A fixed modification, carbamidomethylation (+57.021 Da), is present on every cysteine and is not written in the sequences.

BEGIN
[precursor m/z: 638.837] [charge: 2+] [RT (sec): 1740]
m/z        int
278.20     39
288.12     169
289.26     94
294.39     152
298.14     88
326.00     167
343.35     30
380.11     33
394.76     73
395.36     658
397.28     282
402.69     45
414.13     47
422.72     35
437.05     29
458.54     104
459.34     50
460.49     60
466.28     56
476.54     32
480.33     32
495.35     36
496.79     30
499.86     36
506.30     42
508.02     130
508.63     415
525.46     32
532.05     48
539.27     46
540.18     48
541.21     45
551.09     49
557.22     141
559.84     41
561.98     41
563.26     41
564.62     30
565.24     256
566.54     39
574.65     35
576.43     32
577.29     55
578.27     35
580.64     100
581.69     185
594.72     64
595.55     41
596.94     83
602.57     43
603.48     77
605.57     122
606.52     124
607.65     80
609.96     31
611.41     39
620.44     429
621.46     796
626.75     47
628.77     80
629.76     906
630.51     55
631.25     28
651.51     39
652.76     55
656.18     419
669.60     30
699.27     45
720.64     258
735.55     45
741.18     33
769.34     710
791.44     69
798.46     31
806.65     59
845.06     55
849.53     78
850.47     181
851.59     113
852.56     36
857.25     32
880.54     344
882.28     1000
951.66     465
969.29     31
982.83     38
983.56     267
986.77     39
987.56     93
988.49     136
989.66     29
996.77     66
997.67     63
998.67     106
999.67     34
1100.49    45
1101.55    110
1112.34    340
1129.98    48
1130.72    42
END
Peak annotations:
* 294.39 = y2
* 395.36 = y3
* 508.63 = y4
* 621.46 = y5
* 720.64 = y6
* 880.54 = y7
* 951.66 = y8
* 581.69 = y10++
* 326.00 = b3
* 397.28 = b4
* 557.22 = b5
* 656.18 = b6
* 769.34 = b7
* 882.28 = b8
* 983.56 = b9
* 1130.72 = b10
* 603.48 = y5-H2O
* 380.11 = b4-NH3
* 539.27 = b5-H2O
* 540.18 = b5-NH3
* 298.14 = a3
* 629.76 = prec-H2O++
Candidate sequences:
1. DN[Ammonia-loss]IACVILTFK (toss-up)
Observed mass: 1275.659 Da

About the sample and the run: Species: Homo sapiens. Sample details: strain: HEK293T; material: Flag-immunopurified G6PD from cells; genotype: G6PD site-specific acetyl-lysine K432; extract: in-gel trypsin digest of G6PD band. The digest was prepared with trypsin. Data were collected with CID fragmentation on LTQ Orbitrap. The fragment scans are low resolution (about ±0.5 m/z).